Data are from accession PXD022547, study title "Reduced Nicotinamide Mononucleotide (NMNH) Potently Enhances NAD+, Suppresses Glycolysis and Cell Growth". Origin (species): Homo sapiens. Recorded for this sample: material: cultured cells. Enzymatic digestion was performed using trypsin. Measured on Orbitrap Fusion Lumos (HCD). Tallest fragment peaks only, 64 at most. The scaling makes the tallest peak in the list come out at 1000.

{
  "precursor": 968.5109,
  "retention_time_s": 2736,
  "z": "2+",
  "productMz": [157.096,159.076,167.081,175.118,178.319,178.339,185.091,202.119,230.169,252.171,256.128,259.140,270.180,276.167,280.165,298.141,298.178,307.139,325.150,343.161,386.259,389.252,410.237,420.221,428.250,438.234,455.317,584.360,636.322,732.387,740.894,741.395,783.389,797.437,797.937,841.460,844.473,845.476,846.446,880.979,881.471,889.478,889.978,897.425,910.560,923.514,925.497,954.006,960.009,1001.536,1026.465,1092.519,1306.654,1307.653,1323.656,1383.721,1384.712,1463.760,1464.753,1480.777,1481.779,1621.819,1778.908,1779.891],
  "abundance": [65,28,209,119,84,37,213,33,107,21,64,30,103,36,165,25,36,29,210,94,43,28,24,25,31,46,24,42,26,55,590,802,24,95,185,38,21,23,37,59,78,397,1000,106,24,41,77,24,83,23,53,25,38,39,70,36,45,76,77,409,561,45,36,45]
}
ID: SAPSIPK(+229.16)ENFSC(+57.02)LTR (very strong)
Modifications: a TMT 6/10/11-plex tag on K7 and carbamidomethylation on C12
Molecular formula: C81[13C]4H139N22[15N]O26S
Theoretical neutral mass: 1935.0087 Da
Intensity explained: 62%
Source protein: Malate dehydrogenase, cytoplasmic (MDH1, P40925)
Position in protein: 143-157
Species: Homo sapiens
Neutral mass: 1935.007 Da
Order not shown by the fragments: S1-A2, S11-C12
Fragment ions:
- y1, 175.118
- y2, 276.167
- y3, 389.252
- y5, 636.322
- y6, 783.389
- y7, 897.425
- y8, 1026.465
- y9, 1383.721
- y10, 1480.777
- y10^2, 740.894
- y11^2, 797.437
- y13^2, 889.478
- b2, 159.076
- b3, 256.128
- b4, 343.161
- b7, 910.560
- b14^2, 881.471
- y2-NH3, 259.140
- y10-NH3, 1463.760
- y10-NH3^2, 732.387
- y13-NH3^2, 880.979
- b4-H2O, 325.150
- b5-H2O, 438.234
- prec-NH3^2, 960.009
- internal PSI-H2O, 280.165
- internal PSI, 298.178
- internal PK(+229.16)E, 584.360
- internal PK(+229.16)ENF, 845.476
- intact tag, 230.169
- y10^2 13C, 741.395
- y10-NH3 13C, 1464.753
- y10 13C, 1481.779